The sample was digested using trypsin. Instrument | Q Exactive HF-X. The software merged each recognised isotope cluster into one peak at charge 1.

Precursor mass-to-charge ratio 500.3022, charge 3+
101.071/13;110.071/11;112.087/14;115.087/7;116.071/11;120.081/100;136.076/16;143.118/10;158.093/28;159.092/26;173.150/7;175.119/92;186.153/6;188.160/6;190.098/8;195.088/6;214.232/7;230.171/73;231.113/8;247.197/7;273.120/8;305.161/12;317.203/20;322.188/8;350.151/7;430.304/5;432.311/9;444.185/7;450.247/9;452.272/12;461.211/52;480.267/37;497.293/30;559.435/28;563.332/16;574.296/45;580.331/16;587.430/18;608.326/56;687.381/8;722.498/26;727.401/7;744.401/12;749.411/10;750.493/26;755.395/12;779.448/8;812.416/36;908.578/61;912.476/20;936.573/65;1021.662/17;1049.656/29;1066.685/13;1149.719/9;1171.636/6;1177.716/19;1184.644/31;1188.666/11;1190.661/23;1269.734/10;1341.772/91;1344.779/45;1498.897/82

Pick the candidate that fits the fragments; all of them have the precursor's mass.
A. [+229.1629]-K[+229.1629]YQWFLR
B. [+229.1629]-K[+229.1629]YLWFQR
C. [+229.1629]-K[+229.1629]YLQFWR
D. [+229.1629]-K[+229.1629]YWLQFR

Answer: D
Compare the matched b and y ions: 5 for A, 7 for B, 5 for C and 11 for D.

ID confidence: 99%
Peaks accounted for: [(101.071, "immonium Q"), (112.087, "immonium R-17"), (120.081, "immonium F"), (136.076, "immonium Y"), (158.093, "y1-17"), (159.092, "immonium W"), (175.119, "y1"), (230.171, "intact tag"), (305.161, "y2-17"), (322.188, "y2"), (450.247, "y3"), (559.435, "a1"), (563.332, "y4"), (587.430, "b1"), (722.498, "a2"), (749.411, "y5"), (750.493, "b2"), (908.578, "a3"), (912.476, "y6"), (936.573, "b3"), (1021.662, "a4"), (1049.656, "b4"), (1149.719, "a5"), (1177.716, "b5"), (1498.897, "prec")]